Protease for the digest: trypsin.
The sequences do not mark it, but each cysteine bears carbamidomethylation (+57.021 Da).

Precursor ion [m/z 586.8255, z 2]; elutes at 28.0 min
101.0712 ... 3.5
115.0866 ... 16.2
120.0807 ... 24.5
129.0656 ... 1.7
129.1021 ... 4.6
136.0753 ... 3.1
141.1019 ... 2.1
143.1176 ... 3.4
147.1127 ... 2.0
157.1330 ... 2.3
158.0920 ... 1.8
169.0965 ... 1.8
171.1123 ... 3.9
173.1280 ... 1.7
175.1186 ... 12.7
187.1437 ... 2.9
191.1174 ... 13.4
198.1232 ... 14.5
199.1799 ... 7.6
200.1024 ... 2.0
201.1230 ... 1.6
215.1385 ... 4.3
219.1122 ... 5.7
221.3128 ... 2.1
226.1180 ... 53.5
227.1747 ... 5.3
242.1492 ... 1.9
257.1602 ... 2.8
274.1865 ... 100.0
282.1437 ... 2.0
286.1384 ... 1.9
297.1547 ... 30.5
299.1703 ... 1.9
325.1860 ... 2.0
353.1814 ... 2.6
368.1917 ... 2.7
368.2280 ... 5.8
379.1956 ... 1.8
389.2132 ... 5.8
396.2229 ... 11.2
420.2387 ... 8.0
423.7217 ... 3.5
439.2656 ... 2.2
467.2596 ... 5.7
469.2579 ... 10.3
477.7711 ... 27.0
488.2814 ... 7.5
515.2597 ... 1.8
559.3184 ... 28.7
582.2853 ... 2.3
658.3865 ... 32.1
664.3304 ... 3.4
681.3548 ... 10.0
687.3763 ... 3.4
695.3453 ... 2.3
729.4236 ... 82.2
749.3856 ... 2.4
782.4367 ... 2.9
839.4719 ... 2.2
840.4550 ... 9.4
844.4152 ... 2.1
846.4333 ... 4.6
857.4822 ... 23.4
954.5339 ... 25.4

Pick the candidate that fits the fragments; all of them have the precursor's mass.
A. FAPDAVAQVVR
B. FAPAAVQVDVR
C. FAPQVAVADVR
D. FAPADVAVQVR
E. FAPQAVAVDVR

E

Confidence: 0.99
Fragment ions: imm. Q = 101.0712, imm. F = 120.0807, AP-CO internal = 141.1019, AV-CO internal = 143.1176, y1-NH3 = 158.0920, AP internal = 169.0965, AV internal = 171.1123, y1 = 175.1186, a2 = 191.1174, PQ-CO internal = 198.1232, QA internal = 200.1024, b2 = 219.1122, PQ internal = 226.1180, AVA internal = 242.1492, y2-NH3 = 257.1602, y2 = 274.1865, AVD internal = 286.1384, APQ internal = 297.1547, QAV internal = 299.1703, APQA internal = 368.1917, y3 = 389.2132, PQAV internal = 396.2229, y8-H2O 2+ = 420.2387, PQAVA internal = 467.2596, y9-NH3 2+ = 469.2579, y9 2+ = 477.7711, y4 = 488.2814, b5 = 515.2597, y5 = 559.3184, y6 = 658.3865, y7 = 729.4236, y8-H2O = 839.4719, y8-NH3 = 840.4550, y8 = 857.4822, y9 = 954.5339